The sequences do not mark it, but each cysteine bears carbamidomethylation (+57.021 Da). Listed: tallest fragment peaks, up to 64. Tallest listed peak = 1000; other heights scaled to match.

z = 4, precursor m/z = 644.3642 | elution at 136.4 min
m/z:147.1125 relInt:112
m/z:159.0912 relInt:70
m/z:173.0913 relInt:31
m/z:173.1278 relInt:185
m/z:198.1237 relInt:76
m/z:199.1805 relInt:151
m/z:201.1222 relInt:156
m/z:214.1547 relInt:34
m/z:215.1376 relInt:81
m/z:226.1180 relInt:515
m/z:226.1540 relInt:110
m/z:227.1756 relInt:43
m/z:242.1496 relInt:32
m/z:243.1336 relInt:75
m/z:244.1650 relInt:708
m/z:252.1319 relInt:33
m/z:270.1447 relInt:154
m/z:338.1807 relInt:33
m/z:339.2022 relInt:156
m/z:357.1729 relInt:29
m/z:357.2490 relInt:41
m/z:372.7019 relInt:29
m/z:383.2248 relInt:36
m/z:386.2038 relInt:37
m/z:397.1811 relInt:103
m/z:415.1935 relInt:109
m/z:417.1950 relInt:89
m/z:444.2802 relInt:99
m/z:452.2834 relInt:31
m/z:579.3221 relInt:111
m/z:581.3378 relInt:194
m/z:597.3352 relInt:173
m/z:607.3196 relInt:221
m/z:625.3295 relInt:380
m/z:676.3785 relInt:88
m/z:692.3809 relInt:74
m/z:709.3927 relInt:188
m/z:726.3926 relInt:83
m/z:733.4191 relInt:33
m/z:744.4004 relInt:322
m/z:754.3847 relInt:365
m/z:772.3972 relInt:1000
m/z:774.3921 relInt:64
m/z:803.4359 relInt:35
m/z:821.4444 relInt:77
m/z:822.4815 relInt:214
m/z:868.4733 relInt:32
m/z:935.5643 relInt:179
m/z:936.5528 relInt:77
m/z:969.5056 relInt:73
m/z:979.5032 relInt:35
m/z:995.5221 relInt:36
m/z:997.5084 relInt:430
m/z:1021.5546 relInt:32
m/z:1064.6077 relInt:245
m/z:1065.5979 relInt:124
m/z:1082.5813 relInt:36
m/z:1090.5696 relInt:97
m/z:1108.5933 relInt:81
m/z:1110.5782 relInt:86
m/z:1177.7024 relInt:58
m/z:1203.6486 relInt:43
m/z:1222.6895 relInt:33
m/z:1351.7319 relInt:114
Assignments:
- 147.1125: y1 +K
- 244.1650: y2 +P
- 357.2490: y3 +L
- 444.2802: y4 +S
- 581.3378: y5 +H
- 709.3927: y6 +Q
- 822.4815: y7 +L
- 935.5643: y8 +L
- 1064.6077: y9 +E
- 676.3785: y12++ +SSI
- 415.1935: b3 +EER
- 625.3295: b5 +PL
- 772.3972: b6 +F
- 997.5084: b8 +PQ
- 226.1540: y2-H2O
- 397.1811: b3-H2O
- 607.3196: b5-H2O
- 754.3847: b6-H2O
- 979.5032: b8-H2O
- 868.4733: b15-NH3++
- 597.3352: a5
- 744.4004: a6
- 173.1278: internal LS-CO
- 198.1237: internal PQ-CO
- 199.1805: internal IL-CO
- 201.1222: internal LS
- 214.1547: internal QI-CO
- 215.1376: internal IE-CO
- 226.1180: internal PQ
- 227.1756: internal IL
- 242.1496: internal QI
- 243.1336: internal IE
- 338.1807: internal HSL
- 339.2022: internal PQI
- 417.1950: internal SSIE
- 452.2834: internal PQIL
Putative IDs:
* EERPLFPQILSSIELLQHSLPK (prob. 99%)
PTMs: none
Elemental formula: C118H192N30O34
Calculated monoisotopic mass: 2573.4217 Da
Cleavages seen: 14 of 21
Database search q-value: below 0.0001
From protein: RAF proto-oncogene serine/threonine-protein kinase (RAF1, P04049)
Neutral mass: 2573.428 Da
Order not shown by the fragments: E1-R3, P4-L5, P7-Q8, S11-I13

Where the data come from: The origin of the sample is Homo sapiens. Sample conditions: material: primary meningeal cells; extract: tryptic digest, total proteome. The protein sample was treated with trypsin for digestion. Spectrometer: Q Exactive HF.